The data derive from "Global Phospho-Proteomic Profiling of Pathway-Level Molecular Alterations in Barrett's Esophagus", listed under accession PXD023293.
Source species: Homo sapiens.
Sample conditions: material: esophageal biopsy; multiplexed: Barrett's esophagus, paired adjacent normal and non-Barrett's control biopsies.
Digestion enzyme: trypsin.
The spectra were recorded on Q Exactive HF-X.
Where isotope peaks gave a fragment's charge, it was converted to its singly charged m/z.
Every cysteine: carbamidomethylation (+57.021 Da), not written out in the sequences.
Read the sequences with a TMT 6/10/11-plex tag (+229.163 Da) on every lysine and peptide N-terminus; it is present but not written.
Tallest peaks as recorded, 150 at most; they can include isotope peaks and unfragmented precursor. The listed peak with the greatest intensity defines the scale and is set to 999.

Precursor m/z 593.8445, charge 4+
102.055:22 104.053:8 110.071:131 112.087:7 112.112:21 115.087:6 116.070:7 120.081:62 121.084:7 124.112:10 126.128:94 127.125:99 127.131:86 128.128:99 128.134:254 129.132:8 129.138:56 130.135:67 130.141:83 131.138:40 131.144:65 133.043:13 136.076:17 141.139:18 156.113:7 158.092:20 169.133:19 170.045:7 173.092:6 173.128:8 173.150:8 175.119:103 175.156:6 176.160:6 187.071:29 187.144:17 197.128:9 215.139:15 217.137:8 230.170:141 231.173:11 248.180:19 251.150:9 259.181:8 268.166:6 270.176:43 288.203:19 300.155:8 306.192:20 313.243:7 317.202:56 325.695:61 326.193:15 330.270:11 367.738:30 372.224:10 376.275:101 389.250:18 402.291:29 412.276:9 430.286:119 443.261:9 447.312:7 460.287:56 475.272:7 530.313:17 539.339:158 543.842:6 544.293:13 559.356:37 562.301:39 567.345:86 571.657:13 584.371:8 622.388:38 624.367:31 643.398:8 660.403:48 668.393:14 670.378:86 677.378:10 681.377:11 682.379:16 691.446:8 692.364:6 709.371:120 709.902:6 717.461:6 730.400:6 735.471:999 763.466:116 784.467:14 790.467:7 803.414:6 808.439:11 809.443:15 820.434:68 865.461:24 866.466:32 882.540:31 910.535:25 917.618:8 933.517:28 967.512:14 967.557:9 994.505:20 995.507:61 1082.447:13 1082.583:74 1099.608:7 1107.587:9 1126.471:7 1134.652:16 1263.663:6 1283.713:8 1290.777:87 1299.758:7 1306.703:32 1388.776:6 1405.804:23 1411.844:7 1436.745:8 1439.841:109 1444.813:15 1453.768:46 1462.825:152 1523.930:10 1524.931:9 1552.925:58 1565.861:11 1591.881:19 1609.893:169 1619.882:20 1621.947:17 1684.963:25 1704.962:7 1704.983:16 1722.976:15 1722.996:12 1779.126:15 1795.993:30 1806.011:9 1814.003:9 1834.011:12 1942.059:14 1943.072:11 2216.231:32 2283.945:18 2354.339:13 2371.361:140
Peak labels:
735.47  a5
128.13  reporter ion
1609.89  y12
1462.83  y11
230.17  cleaved tag
110.07  immonium H
430.29  b2
763.47  b5
1439.84  b9
175.12  y1
127.13  reporter ion
128.13  reporter ion
126.13  reporter ion
1290.78  y9
127.13  reporter ion
567.35  b3
130.14  reporter ion
1082.58  b8
820.43  y7
130.14  reporter ion
131.14  reporter ion
120.08  immonium F
325.70  b4++
1552.93  b10
129.14  reporter ion
460.29  y4
317.20  b1
660.40  y6
131.14  reporter ion
559.36  y5
882.54  a6
1795.99  b12-H2O
402.29  a2
933.52  y8
910.54  b6
1405.80  y10
158.09  y1-NH3
169.13  internal-T(-18.01)L-CO
1591.88  y12-H2O
288.20  y2
389.25  y3
530.31  internal-GDK
187.14  internal-TL-CO
1722.98  y13
326.19  b4++ M+1
1444.81  y11-H2O
215.14  internal-TL
133.04  immonium C(cam)
571.66  b11+++
231.17  cleaved tag M+1
372.22  y3-NH3
677.38  internal-FGDK
967.56  b7
412.28  b2-H2O
1806.01  y14
1814.00  b12
251.15  internal-LH
443.26  y4-NH3
1524.93  a10
197.13  internal-T(-18.01)L
643.40  internal-GDKL
129.13  reporter ion
1704.96  y13-H2O
121.08  immonium F M+1
1411.84  a9
112.09  immonium R-NH3
475.27  b7-H2O++
173.09  internal-AT
803.41  y7-NH3
1388.78  y10-NH3
Sequences that fit:
1. SLHT(-18.01)LFGDKLCTVATLR | fairly confident, 90%
Mods: dehydration on T4 | Elemental formula: C101[13C]8H180N26[15N]2O28S | Calculated monoisotopic mass: 2371.3452 Da | Cleavages seen: 16 of 16 | Species: Homo sapiens